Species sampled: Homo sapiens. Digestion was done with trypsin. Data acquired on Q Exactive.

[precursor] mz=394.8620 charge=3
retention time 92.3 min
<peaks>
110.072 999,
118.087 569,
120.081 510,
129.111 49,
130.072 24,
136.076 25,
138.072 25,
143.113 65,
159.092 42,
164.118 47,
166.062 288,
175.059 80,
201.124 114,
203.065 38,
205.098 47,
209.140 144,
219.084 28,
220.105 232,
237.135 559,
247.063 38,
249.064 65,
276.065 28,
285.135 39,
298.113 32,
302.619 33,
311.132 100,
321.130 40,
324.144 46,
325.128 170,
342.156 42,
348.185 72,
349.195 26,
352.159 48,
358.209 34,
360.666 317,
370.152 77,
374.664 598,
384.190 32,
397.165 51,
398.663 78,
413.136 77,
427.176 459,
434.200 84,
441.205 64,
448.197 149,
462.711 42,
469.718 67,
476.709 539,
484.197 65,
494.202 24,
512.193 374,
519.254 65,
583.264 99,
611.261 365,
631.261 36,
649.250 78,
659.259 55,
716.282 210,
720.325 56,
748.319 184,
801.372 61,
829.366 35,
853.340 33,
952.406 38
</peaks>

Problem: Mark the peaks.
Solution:
* 118.087 = y1 +V
* 237.135 = b2 +VH
* 397.165 = b3 +C[Carbamidomethyl]
* 512.193 = b4 +D
* 611.261 = b5 +V
* 748.319 = b6 +H
* 374.664 = b6(2+)
* 448.197 = b7(2+) +F
* 952.406 = b8 +G
* 476.709 = b8(2+)
* 209.140 = a2
* 484.197 = a4
* 583.264 = a5
* 720.325 = a6
* 205.098 = int(FG)
* 276.065 = int(C[Carbamidomethyl]D)
* 285.135 = int(HF)
* 342.156 = int(HFG)
* 352.159 = int(DVH)
* 110.072 = immonium H
* 120.081 = immonium F

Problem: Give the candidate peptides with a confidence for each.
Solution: VHC[Carbamidomethyl]DVHFGLV
Certainty: 0.99
Alternatives: -

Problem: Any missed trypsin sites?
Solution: It has none.